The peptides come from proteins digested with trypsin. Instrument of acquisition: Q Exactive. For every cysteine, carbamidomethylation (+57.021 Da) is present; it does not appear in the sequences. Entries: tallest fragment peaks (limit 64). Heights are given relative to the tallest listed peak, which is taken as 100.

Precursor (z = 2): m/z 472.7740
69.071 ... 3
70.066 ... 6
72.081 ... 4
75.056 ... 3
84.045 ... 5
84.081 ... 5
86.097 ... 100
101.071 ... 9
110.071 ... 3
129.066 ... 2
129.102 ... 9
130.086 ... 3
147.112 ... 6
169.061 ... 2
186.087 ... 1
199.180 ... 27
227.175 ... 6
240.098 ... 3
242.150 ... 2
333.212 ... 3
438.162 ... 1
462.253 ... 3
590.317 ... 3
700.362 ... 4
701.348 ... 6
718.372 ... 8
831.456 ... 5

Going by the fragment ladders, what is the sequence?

Neutral mass 943.533 Da (precursor m/z 472.7740, 2+).

The y ladder begins at 19.018 (water plus a proton) and is read from the C-terminus:
y1 147.112: +128.094 = K
y3 333.212: +186.100 = perhaps S + V (order unknown)
y4 462.253: +129.041 = E
y5 590.317: +128.064 = Q
y6 718.372: +128.055 = Q
y7 831.456: +113.084 = L/I
From the final y ion to the whole peptide (MH+): 113.08 = L/I

The steps fix LLQQE(186.100 Da)K, where a mass stands for residues that they leave open. L = Leu or Ile.

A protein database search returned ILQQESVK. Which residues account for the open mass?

186.100 = SV (calculated 186.100)
The whole peptide comes to 943.534 Da, against 943.533 measured.

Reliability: 0.99
Peak annotations: imm. V 72.081 | imm. E-H2O 84.045 | imm. K-NH3 84.081 | imm. L/I 86.097 | imm. Q 101.071 | y1-H2O 129.102 | y1-NH3 130.086 | y1 147.112 | a2 199.180 | b2 227.175 | LQ internal 242.150 | y3 333.212 | y4 462.253 | y5 590.317 | y6-H2O 700.362 | y6-NH3 701.348 | y6 718.372 | y7 831.456